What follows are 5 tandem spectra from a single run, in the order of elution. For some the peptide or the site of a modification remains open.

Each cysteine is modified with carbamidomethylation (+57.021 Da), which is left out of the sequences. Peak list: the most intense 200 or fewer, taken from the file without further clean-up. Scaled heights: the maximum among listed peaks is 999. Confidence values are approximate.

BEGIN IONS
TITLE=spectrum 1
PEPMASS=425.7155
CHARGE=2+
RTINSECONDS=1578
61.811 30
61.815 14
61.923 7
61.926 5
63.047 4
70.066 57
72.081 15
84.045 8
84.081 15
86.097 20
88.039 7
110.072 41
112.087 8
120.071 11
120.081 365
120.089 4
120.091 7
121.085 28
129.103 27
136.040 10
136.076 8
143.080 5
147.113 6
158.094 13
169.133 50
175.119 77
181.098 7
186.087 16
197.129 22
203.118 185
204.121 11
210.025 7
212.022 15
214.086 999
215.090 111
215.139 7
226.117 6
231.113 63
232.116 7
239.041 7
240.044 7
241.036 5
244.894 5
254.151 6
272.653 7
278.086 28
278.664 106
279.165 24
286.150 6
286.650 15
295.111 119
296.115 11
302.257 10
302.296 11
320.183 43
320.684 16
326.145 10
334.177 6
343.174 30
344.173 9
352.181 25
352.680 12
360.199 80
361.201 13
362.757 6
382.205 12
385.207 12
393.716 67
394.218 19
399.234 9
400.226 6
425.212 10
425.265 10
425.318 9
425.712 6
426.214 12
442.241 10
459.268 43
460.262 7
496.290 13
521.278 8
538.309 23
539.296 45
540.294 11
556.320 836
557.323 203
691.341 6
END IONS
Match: FM(+15.99)PVGQR (confidence 0.90)
PTMs: oxidation on M2 | Matched intensity: 57% | Bonds covered: 5 of 6
What each peak is: imm(P) at 70.066; imm(V) at 72.081; imm(Q-NH3) at 84.045; imm(R-NH3) at 112.087; imm(F) at 120.081; imm(F) 13C at 121.085; y1-NH3 at 158.094; internal PV-CO at 169.133; y1 at 175.119; internal GQ at 186.087; internal PV at 197.129; b2-CH4SO at 231.113; b2-CH4SO 13C at 232.116; internal PVG at 254.151; y5++ at 278.664; y5++ 13C at 279.165; y2-NH3 at 286.150; b2 at 295.111; b2 13C at 296.115; y6-CH4SO++ at 320.183; y6-CH4SO++ 13C at 320.684; y3-NH3 at 343.174; y6++ at 352.181; y6++ 13C at 352.680; y3 at 360.199; y3 13C at 361.201; precursor-CH4SO++ at 393.716; precursor-CH4SO++ 13C at 394.218; y4-NH3 at 442.241; y4 at 459.268; y5-NH3 at 539.296; y5-NH3 13C at 540.294; y5 at 556.320; y5 13C at 557.323

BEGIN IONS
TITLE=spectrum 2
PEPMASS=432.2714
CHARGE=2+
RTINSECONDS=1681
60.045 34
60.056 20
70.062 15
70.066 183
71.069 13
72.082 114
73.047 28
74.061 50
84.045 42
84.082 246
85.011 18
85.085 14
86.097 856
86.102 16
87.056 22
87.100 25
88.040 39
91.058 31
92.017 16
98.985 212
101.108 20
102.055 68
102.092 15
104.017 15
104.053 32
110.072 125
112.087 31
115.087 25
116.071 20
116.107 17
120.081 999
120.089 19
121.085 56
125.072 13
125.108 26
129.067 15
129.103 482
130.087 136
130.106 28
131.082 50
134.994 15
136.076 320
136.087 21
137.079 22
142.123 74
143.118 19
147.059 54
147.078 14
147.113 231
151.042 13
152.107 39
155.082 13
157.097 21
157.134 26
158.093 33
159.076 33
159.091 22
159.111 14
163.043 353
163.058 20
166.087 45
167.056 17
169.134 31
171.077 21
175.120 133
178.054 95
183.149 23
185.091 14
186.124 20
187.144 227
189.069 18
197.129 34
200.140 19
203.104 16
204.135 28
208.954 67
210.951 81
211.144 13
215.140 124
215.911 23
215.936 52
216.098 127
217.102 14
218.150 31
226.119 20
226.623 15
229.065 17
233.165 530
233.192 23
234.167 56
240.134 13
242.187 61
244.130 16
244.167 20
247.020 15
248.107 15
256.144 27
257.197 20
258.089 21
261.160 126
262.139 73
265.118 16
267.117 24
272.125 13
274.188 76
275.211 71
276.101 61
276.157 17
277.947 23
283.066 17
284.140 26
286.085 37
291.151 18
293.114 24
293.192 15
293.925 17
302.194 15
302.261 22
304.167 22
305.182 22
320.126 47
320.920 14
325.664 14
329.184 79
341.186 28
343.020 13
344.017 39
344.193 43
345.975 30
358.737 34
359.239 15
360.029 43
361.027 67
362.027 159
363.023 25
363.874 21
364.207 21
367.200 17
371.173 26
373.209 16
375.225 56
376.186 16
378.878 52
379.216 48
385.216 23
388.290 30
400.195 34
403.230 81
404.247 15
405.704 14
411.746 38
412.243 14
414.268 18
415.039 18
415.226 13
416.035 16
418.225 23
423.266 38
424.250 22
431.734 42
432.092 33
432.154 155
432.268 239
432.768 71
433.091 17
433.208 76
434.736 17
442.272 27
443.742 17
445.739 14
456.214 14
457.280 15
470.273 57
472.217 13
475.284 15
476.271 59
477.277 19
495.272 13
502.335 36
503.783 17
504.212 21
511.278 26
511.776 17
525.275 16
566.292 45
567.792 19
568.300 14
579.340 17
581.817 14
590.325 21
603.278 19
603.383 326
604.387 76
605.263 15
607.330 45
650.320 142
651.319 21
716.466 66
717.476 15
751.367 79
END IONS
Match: FLTNLKK (confidence 0.90)
PTMs: none | Matched intensity: 43% | Bonds covered: 6 of 6
What each peak is: imm(T) at 74.061; imm(K-NH3) at 84.082; imm(K-NH3) 13C at 85.085; imm(L/I) at 86.097; imm(N) at 87.056; imm(L/I) 13C at 87.100; imm(K) at 101.108; imm(F) at 120.081; imm(F) 13C at 121.085; y1-H2O at 129.103; y1-NH3 at 130.087; y1-H2O 13C at 130.106; y1 at 147.113; a2 at 233.165; a2 13C at 234.167; y2-H2O at 257.197; b2 at 261.160; y2 at 275.211; y5-H2O++ at 293.192; y5++ at 302.194; internal LTN at 329.184; b3-H2O at 344.193; y6++ at 358.737; y6++ 13C at 359.239; y3 at 388.290; precursor-H2O++ at 423.266; precursor++ at 432.268; precursor++ 13C at 432.768; internal TNLK at 457.280; y4 at 502.335; y5 at 603.383; y5 13C at 604.387; y6 at 716.466; y6 13C at 717.476

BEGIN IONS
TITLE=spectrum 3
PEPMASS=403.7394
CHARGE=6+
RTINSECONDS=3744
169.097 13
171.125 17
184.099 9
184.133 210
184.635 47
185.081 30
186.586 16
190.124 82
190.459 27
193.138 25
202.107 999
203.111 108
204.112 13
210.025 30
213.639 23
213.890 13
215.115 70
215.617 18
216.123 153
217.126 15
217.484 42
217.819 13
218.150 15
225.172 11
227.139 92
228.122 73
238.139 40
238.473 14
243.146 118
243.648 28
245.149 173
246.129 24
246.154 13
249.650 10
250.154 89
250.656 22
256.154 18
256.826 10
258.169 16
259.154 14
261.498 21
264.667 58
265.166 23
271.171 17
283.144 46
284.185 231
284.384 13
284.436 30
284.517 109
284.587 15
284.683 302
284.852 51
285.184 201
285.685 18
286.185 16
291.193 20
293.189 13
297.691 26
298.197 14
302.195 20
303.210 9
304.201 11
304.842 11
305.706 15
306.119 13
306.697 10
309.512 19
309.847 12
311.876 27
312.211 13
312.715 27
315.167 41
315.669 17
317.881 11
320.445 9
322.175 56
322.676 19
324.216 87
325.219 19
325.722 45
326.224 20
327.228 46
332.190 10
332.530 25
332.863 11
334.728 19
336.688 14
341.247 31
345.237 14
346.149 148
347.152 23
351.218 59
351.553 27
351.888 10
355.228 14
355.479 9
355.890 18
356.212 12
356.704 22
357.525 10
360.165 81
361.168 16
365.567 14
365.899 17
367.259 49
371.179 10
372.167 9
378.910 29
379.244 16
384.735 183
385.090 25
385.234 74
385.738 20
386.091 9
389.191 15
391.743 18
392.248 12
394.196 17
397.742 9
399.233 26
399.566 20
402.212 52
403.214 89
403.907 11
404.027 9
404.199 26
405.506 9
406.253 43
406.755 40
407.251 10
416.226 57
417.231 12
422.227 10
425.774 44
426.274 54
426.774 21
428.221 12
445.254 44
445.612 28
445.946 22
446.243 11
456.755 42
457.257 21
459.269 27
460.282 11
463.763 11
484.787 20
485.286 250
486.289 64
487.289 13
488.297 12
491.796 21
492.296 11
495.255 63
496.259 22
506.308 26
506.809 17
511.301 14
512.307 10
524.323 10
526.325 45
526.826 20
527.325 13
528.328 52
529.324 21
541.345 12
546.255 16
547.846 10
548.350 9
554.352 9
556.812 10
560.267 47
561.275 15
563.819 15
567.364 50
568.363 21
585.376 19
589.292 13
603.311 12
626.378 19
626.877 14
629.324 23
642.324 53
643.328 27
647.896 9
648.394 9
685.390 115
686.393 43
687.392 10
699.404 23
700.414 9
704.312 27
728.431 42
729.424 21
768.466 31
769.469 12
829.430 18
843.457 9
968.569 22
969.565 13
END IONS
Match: unknown

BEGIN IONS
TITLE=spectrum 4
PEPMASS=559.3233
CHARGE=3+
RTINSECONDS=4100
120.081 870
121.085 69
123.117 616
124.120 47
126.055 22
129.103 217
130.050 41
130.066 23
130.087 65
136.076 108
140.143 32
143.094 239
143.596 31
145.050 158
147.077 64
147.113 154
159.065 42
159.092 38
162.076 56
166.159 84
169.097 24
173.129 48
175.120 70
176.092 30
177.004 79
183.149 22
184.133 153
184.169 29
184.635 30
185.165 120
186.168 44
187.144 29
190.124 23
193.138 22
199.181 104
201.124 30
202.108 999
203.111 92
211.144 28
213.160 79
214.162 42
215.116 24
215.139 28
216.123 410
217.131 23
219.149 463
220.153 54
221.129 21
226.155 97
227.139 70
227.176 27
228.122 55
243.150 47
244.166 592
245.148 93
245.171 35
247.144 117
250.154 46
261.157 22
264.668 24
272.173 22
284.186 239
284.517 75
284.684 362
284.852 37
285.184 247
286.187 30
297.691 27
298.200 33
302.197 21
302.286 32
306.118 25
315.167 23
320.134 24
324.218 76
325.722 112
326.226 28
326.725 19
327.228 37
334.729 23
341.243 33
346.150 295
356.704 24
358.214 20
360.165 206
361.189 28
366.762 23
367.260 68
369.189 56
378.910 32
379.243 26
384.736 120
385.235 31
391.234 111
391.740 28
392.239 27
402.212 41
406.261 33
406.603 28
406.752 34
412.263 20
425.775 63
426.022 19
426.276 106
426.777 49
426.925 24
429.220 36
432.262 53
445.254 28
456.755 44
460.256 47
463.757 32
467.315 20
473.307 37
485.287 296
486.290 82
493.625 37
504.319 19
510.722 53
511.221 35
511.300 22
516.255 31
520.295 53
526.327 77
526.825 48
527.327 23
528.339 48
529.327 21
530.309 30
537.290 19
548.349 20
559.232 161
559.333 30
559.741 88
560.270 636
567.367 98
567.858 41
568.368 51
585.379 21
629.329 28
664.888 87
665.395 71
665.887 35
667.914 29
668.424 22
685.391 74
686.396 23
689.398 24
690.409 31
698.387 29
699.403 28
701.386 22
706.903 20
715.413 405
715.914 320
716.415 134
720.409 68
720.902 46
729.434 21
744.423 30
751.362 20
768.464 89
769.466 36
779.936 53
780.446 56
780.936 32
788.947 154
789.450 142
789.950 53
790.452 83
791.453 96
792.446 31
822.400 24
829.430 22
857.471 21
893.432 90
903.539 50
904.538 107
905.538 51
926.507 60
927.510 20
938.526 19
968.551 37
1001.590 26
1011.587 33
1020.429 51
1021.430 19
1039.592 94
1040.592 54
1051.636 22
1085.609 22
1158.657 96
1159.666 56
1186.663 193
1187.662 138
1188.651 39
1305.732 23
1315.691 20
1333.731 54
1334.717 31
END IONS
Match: VFTGNRPSLSLLFPK (confidence 0.95)
PTMs: none | Matched intensity: 27% | Bonds covered: 7 of 14
What each peak is: imm(F) at 120.081; imm(F) 13C at 121.085; y1-H2O at 129.103; y1-NH3 at 130.087; y1 at 147.113; a2 at 219.149; a2 13C at 220.153; y2-H2O at 226.155; y2-NH3 at 227.139; y2 at 244.166; y2 13C at 245.171; b2 at 247.144; internal LFP at 358.214; y3 at 391.234; y3 13C at 392.239; internal TGNR at 429.220; y4 at 504.319; y12++ at 664.888; y12++ 13C at 665.395; y13-NH3++ at 706.903; y13++ at 715.413; y13++ 13C at 715.914; y13++ 13C2 at 716.415; y14-H2O++ at 779.936; y14++ at 788.947; y14++ 13C at 789.450; y14++ 13C2 at 789.950; y14++ 13C3 at 790.452

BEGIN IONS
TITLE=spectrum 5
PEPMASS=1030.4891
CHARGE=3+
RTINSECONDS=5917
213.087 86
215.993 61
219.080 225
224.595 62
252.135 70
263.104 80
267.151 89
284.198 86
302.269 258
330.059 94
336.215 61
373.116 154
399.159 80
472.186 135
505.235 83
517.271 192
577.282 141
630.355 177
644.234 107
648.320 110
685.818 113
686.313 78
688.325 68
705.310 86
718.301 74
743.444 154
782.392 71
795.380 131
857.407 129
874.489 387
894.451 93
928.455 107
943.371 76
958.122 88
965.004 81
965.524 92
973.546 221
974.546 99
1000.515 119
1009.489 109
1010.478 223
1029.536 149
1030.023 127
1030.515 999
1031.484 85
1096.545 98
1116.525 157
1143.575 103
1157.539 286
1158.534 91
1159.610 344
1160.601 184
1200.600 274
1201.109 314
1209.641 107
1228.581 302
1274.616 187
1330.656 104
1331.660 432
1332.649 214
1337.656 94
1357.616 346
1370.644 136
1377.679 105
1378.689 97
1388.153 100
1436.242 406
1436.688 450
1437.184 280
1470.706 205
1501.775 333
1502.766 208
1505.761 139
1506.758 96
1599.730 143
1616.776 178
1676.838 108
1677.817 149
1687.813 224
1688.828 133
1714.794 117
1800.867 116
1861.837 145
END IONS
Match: M(+15.99)APDCVGDEVAKIADGLGDGEVMLLENVR (confidence 0.99)
PTMs: oxidation on M1 | Matched intensity: 35% | Bonds covered: 15 of 28
What each peak is: b2 at 219.080; b3-CH4SO at 252.135; internal PDC at 373.116; internal PDCV at 472.186; y4 at 517.271; y5 at 630.355; internal PDCVGD at 644.234; y6 at 743.444; y7 at 874.489; y18++ at 965.004; y8 at 973.546; y8 13C at 974.546; y19++ at 1000.515; y10 at 1159.610; y23++ at 1200.600; y23++ 13C at 1201.109; y11 at 1274.616; y12 at 1331.660; y14 at 1501.775; y14 13C at 1502.766; y15-NH3 at 1599.730; y15 at 1616.776; y16 at 1687.813; y16 13C at 1688.828

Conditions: This one is from Ectocarpus siliculosus. The sample: strain: Ec32; material: histones from isolated nuclei; extract: acid-extracted histones, SDS-PAGE gel band, protease digest. The protease used was trypsin. Recorded with HCD fragmentation (instrument: Q Exactive HF-X).